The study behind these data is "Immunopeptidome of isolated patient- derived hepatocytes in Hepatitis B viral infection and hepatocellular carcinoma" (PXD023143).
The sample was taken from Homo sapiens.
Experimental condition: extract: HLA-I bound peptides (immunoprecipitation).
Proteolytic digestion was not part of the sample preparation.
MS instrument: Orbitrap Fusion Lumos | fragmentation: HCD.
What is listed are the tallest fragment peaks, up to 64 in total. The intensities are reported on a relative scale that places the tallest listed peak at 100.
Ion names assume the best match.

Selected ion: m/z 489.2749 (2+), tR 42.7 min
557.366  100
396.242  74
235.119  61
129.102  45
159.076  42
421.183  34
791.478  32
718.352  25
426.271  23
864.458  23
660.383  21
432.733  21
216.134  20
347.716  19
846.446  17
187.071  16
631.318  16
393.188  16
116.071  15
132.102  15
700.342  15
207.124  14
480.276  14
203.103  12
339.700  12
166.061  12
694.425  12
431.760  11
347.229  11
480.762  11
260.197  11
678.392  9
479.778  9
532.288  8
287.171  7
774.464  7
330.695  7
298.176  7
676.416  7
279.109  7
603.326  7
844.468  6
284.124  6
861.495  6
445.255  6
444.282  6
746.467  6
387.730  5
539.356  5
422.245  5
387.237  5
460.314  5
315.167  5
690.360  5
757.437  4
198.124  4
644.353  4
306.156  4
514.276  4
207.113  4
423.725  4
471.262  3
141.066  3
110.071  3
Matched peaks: 132.102 (y1 +I), 260.197 (y2 +K), 347.229 (y3 +S), 460.314 (y4 +L), 557.366 (y5 +P), 694.425 (y6 +H), 347.716 (y6^2), 791.478 (y7 +P), 396.242 (y7^2), 431.760 (y8^2 +A), 187.071 (b2 +DA), 284.124 (b3 +P), 421.183 (b4 +H), 631.318 (b6 +PL), 718.352 (b7 +S), 846.446 (b8 +K), 423.725 (b8^2), 539.356 (y5-H2O), 676.416 (y6-H2O), 387.237 (y7-H2O^2), 387.730 (y7-NH3^2), 700.342 (b7-H2O), 159.076 (a2), 393.188 (a4), 603.326 (a6), 690.360 (a7), 480.762 (prec-NH3^2), 198.124 (int SK-H2O), 207.124 (int PH-CO), 216.134 (int SK), 235.119 (int PH), 298.176 (int PLS), 306.156 (int APH), 426.271 (int PLSK), 445.255 (int PHPL), 532.288 (int PHPLS), 660.383 (int PHPLSK), 110.071 (immonium H)
Match: DAPHPLSKI
Certainty: 0.99
Calculated monoisotopic mass: 976.5342 Da | Mass error: +1.1 ppm | Share of listed intensity explained: 73% | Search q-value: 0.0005 | Protein: Ornithine decarboxylase antizyme 2 (OAZ2, O95190) | Organism: Homo sapiens | Order not fixed by the main ion series: none